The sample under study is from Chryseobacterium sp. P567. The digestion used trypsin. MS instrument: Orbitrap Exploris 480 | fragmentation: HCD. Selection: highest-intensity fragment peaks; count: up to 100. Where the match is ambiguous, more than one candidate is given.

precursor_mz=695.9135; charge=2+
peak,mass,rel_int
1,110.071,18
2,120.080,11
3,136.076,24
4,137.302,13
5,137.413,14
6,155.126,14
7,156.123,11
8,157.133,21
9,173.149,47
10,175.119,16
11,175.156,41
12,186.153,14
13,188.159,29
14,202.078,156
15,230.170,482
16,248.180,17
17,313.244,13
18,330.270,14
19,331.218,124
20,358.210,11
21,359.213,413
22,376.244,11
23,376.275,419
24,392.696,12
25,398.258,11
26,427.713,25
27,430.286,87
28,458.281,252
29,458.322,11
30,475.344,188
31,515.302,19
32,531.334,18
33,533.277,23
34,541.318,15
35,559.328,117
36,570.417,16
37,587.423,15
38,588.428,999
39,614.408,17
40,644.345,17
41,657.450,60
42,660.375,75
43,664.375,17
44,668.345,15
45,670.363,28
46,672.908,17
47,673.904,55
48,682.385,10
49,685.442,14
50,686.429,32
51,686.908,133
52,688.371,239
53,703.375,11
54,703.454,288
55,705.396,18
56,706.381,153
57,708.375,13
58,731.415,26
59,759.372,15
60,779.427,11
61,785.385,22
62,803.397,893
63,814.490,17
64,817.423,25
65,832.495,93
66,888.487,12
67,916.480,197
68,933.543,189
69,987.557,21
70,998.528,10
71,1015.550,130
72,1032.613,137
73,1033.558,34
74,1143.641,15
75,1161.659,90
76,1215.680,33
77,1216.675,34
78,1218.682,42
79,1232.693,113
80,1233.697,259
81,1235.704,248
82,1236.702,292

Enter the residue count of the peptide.
A total of 8 residues.

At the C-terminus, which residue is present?
Lysine (K).

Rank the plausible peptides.
[+229.1629]-EVTEN[+0.9840]LVK[+229.1629]
Est. probability: 99%

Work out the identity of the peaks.
230.170  cleaved tag
331.218  a1
359.213  b1
376.275  y1
430.286  a2
458.281  b2
458.322  y2-NH3
475.344  y2
531.334  a3
541.318  b3-H2O
559.328  b3
570.417  y3-H2O
588.428  y3
660.375  a4
670.363  b4-H2O
685.442  y4-H2O
686.429  y4-NH3
686.908  parent-H2O++
688.371  b4
703.454  y4
785.385  b5-H2O
803.397  b5
814.490  y5-H2O
832.495  y5
888.487  a6
916.480  b6
933.543  y6
987.557  a7
998.528  b7-NH3
1015.550  b7
1032.613  y7

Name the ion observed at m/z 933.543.
The signal at m/z 933.543 is annotated y6: the last 6 residues (TENLVK), charge 1+.

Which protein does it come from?
Malate dehydrogenase (EG352_09885, A0A1Z3W3L9, Chryseobacterium indologenes), residues 101 to 108 (other genes whose proteins hold it: 3).

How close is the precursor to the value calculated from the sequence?
From the calculated m/z, 695.9133, an error of +0.3 ppm follows.

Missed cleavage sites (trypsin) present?
Count: 0.